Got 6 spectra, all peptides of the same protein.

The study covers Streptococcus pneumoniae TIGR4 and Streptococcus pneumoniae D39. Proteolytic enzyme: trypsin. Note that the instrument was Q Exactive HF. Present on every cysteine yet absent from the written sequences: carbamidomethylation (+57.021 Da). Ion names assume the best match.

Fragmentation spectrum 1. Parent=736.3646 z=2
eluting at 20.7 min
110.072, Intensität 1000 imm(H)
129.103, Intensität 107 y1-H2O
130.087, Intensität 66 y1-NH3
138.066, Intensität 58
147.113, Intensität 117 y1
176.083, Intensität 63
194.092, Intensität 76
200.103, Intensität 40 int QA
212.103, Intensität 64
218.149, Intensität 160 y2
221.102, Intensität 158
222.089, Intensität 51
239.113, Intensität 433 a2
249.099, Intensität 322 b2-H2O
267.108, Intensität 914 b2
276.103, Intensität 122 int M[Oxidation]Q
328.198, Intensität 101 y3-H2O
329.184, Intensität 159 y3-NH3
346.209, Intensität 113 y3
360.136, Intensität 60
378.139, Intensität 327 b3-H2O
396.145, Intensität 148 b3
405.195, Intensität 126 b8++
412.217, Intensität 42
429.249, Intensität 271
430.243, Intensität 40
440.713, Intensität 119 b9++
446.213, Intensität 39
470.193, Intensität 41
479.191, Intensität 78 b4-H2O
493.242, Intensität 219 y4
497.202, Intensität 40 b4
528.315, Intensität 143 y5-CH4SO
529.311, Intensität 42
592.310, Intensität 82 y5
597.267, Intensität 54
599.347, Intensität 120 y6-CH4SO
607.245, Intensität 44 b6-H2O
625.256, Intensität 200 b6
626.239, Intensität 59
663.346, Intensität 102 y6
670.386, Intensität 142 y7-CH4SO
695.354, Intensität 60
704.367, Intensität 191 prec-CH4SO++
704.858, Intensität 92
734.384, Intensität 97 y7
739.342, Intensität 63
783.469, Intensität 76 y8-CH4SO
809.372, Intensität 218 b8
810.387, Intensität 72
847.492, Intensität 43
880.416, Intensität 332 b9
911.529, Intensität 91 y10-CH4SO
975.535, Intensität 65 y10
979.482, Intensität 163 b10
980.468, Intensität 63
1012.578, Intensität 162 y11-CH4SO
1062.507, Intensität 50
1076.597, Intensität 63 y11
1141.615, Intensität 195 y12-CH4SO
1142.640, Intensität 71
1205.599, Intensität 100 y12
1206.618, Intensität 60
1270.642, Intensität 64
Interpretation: HEETGALAAVM[Oxidation]QAK - near certain

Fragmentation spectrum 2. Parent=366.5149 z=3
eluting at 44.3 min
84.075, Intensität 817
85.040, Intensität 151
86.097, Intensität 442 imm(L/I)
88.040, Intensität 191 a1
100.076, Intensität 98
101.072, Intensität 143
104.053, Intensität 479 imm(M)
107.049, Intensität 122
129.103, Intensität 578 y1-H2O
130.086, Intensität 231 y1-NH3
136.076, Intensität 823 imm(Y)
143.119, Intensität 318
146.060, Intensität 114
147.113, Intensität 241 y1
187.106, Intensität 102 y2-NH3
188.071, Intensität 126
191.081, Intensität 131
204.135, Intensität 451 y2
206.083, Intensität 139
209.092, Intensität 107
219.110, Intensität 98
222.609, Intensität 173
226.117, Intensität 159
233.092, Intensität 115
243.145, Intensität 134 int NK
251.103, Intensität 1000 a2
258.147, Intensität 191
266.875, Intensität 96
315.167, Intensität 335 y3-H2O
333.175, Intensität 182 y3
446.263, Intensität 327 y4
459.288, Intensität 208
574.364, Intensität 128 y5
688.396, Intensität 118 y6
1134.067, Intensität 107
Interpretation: DYMNKLEGK - near certain

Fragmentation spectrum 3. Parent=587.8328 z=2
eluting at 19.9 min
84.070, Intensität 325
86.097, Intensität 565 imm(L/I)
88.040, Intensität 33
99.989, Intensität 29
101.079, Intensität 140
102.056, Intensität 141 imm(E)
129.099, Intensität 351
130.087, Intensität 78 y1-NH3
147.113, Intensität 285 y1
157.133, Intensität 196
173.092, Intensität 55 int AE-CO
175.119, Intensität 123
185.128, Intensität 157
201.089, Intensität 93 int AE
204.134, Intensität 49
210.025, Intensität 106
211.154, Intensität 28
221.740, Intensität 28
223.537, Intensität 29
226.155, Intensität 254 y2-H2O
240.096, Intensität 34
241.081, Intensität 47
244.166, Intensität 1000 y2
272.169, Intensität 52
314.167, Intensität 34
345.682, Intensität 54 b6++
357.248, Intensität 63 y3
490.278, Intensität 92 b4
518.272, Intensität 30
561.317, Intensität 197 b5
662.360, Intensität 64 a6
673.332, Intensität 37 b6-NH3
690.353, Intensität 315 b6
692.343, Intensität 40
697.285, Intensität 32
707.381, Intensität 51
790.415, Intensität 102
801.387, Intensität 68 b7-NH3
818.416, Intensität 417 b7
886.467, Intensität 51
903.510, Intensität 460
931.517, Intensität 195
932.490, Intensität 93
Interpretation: RVAYAEQLPK - near certain

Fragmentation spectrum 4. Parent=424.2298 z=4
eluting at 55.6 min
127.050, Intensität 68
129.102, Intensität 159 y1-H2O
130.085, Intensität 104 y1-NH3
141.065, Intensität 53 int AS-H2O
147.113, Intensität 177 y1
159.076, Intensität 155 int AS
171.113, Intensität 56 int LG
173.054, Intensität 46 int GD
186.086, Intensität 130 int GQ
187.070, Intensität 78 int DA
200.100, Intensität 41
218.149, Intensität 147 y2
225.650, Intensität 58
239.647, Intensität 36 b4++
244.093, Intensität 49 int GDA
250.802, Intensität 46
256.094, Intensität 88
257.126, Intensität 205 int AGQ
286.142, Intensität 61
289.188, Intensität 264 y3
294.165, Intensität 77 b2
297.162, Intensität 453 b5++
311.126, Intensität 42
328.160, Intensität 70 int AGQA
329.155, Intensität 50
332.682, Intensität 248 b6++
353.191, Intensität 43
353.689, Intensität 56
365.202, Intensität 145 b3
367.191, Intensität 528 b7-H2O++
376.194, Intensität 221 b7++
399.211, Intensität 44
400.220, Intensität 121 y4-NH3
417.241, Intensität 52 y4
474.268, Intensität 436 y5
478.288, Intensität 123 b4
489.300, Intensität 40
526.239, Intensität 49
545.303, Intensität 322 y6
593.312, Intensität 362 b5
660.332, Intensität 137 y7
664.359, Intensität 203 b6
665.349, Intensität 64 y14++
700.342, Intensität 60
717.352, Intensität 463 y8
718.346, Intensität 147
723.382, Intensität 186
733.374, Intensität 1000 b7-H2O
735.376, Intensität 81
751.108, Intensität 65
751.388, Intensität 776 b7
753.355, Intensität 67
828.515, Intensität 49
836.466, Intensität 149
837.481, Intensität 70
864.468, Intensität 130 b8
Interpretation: RHALDASILGDAGQAAK - near certain

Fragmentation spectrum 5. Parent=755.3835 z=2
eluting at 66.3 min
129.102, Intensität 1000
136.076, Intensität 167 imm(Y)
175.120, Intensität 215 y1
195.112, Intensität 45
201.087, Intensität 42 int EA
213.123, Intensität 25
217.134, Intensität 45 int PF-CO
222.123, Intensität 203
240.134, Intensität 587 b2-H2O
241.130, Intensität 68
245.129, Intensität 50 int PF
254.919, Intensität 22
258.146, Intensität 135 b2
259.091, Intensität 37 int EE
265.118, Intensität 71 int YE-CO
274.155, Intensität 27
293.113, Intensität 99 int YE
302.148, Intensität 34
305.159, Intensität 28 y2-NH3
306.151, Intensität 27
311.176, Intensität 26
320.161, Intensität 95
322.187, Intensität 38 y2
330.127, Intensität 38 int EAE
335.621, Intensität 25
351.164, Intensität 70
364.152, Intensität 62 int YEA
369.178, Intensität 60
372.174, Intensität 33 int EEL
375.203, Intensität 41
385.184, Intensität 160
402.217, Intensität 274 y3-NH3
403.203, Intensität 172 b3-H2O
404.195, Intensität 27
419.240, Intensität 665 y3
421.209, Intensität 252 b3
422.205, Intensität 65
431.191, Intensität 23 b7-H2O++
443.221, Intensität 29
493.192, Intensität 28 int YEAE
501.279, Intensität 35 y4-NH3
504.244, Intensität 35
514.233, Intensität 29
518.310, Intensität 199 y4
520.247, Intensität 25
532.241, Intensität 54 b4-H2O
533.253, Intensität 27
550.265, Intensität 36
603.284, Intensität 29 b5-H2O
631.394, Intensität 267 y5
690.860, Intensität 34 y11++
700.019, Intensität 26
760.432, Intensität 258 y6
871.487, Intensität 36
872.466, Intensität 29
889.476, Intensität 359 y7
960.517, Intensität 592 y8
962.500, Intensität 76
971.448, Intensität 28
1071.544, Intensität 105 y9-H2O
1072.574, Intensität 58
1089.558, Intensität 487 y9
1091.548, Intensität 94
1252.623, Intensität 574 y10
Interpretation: EKYEAEELVPFR - near certain

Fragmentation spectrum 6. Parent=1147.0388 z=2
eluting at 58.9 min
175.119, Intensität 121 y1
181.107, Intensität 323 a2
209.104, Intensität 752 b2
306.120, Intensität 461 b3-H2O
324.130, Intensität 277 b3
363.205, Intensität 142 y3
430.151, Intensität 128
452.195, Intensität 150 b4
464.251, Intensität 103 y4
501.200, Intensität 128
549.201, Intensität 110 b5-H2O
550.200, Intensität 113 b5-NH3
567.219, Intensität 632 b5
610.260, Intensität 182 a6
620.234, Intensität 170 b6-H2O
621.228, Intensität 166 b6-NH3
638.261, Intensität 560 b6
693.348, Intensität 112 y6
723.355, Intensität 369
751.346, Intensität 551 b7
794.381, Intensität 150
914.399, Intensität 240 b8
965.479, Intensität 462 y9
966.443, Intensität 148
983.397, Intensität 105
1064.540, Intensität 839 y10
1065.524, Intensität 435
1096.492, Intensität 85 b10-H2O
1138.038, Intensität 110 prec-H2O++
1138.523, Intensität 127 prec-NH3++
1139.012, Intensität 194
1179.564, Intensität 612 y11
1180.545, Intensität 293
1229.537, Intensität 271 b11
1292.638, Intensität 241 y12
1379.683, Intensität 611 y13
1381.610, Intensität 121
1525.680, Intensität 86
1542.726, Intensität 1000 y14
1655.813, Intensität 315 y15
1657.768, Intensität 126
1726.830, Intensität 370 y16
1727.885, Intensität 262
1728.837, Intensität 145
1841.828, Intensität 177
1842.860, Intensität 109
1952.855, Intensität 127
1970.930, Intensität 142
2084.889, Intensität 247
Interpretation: HADQDAIYSIDVGNTTQTSTR - near certain

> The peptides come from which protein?
Pyruvate oxidase (spxB, Q54970, Streptococcus pneumoniae).

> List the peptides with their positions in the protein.
HEETGALAAVMQAK (52-65), RVAYAEQLPK (133-142), RHALDASILGDAGQAAK (309-325), DYMNKLEGK (352-360), HADQDAIYSIDVGNTTQTSTR (377-397), EKYEAEELVPFR (566-577).

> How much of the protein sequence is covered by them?
In residues: 83 of 591, or 14%.